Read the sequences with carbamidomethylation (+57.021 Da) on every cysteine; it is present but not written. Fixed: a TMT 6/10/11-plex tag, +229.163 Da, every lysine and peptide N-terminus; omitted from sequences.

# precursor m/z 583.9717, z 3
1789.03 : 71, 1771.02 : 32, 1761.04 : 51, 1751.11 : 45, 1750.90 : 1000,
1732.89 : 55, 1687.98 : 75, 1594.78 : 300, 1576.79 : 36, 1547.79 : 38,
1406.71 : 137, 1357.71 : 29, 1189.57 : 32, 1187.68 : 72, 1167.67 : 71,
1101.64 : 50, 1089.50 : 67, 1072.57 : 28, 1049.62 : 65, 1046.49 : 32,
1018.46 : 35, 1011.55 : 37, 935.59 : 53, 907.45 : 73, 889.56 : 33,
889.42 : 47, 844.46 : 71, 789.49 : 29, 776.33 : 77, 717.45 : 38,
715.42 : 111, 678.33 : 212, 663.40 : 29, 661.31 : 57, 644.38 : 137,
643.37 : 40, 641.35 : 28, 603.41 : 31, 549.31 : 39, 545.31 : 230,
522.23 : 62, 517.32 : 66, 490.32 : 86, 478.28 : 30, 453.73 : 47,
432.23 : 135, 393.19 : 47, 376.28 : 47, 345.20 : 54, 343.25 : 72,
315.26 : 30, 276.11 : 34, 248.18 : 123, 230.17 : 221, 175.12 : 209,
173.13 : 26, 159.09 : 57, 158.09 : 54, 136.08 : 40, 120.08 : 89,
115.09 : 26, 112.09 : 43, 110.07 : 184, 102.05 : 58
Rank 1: DSIVAELDREMSR [99%]
Chemical formula: C69[13C]4H125N20[15N]O26S | Intensity explained: 38% | Bonds covered: 10 of 12 | Protein match: Coatomer subunit epsilon (COPE, O14579) | Position in protein: 98-110 | Taxon: Homo sapiens | Precursor neutral mass: 1748.893 Da | Residues the ladder does not order: L7-D8, M11-S12
Matched peaks:
imm. E 102.05
imm. R-NH3 112.09
y1-NH3 158.09
y1 175.12
whole tag 230.17
b1 345.20
y3 393.19
b2 432.23
y7++ 453.73
a3 517.32
y4 522.23
b3 545.31
b4 644.38
y5-NH3 661.31
y5 678.33
b5 715.42
y6-NH3 776.33
b6 844.46
y7-NH3 889.42
y8-NH3 1018.46
b8 1072.57
y9-NH3 1089.50
b10 1357.71

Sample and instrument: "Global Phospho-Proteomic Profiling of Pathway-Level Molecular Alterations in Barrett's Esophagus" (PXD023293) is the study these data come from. Origin (species): Homo sapiens. Conditions of this sample: material: esophageal biopsy; multiplexed: Barrett's esophagus, paired adjacent normal and non-Barrett's control biopsies. Proteolytic enzyme: trypsin. The spectra were recorded on Q Exactive HF-X. These are deconvoluted peaks, so an ion of higher charge, the precursor included, can appear at its 1+ m/z.